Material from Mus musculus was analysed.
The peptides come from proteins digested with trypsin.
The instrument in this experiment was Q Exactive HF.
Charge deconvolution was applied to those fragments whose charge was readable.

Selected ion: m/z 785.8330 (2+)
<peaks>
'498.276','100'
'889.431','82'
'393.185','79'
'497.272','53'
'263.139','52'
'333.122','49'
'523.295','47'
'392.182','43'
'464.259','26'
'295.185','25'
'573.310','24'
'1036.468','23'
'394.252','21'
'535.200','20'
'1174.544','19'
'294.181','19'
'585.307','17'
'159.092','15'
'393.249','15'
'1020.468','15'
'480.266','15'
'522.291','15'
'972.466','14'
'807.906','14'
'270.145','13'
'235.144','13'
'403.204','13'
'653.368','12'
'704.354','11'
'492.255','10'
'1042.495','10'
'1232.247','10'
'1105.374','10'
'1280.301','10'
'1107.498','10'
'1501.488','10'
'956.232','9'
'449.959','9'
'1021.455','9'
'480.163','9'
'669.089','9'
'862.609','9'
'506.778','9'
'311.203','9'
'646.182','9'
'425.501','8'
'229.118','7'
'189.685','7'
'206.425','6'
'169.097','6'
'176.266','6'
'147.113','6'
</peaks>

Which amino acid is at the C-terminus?
R, arginine.

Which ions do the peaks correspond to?
403.20 [y3+]; 573.31 [y5+]; 704.35 [y6+]; 889.43 [y9+]; 1036.47 [y10+]; 1107.50 [y11+]; 333.12 [b3+]; 535.20 [b5+]; 498.28 [y4-H2O+]; 972.47 [y10-CH4SO+]; 1174.54 [y12-CH4SO+]

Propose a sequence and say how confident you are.
M[Oxidation]GQMAM[Oxidation]GGAMGINNR
Confidence in the match: 95%
Not ruled out: none found

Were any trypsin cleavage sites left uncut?
Missed cleavages: none.

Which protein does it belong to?
Non-POU domain-containing octamer-binding protein (Nono, Q99K48), residues 386 to 400.

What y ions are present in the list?
y3, y5, y6, y9, y10 and y11.

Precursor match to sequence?
The computed m/z is 785.8333; the error is therefore -0.4 ppm.